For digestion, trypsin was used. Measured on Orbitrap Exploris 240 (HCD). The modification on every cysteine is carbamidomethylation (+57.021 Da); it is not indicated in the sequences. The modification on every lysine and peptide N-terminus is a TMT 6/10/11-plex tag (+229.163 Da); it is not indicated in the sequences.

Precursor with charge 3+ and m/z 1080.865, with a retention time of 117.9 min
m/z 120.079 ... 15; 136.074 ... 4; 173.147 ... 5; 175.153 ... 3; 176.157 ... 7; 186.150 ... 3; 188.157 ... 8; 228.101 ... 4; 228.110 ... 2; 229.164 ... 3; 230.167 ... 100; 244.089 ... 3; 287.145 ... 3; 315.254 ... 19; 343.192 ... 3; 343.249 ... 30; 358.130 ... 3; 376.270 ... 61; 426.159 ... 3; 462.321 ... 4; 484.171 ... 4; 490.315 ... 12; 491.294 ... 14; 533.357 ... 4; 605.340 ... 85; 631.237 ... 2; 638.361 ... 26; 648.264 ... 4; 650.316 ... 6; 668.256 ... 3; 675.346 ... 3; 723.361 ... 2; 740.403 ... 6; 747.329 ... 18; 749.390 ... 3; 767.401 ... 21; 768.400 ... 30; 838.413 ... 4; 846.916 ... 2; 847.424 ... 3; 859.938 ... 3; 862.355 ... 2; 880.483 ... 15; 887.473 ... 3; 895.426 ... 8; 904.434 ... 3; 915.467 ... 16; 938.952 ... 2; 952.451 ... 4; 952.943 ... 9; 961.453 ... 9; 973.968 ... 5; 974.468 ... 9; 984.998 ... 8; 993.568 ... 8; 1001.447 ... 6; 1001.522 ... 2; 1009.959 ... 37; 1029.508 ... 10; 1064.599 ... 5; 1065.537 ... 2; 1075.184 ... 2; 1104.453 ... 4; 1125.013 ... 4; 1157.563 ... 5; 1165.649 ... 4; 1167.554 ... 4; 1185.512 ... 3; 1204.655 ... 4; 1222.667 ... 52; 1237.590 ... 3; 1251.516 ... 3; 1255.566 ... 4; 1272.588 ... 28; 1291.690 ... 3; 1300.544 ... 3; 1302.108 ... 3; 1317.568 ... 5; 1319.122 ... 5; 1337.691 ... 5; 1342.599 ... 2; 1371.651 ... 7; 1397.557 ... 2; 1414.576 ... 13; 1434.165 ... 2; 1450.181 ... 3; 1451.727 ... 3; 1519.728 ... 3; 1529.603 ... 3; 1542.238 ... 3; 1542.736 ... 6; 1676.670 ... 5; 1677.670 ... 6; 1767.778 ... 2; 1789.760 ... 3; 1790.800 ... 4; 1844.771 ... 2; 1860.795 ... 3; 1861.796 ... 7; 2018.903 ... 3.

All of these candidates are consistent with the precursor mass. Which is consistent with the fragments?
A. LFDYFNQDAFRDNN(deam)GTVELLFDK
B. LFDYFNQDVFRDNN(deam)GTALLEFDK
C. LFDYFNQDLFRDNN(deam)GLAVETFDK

B: LFDYFNQDVFRDNN(deam)GTALLEFDK.

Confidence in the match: 0.99
Peak annotations: 376.270 y1 | 491.294 y2 | 638.361 y3 | 767.401 y4 | 880.483 y5 | 993.568 y6 | 1064.599 y7 | 1165.649 y8 | 1222.667 y9 | 1337.691 y10 | 1451.727 y11 | 984.998 y15²⁺ | 343.249 b1 | 490.315 b2 | 605.340 b3 | 768.400 b4 | 915.467 b5 | 1029.508 b6 | 1157.563 b7 | 1272.588 b8 | 1371.651 b9 | 895.426 b12²⁺ | 952.451 b13²⁺ | 2018.903 b14 | 1009.959 b14²⁺ | 1237.590 b19²⁺ | 1302.108 b20²⁺ | 749.390 y4-H2O | 1204.655 y9-H2O | 1255.566 b8-NH3 | 1001.447 b14-NH3²⁺ | 315.254 a1 | 462.321 a2 | 740.403 a4 | 887.473 a5 | 1075.184 precursor-NH3³⁺ | 244.089 internal-QD | 343.192 internal-GTAL | 358.130 internal-NQD | 426.159 internal-FDY | 120.079 Imm-F | 136.074 Imm-Y | 230.167 cleaved tag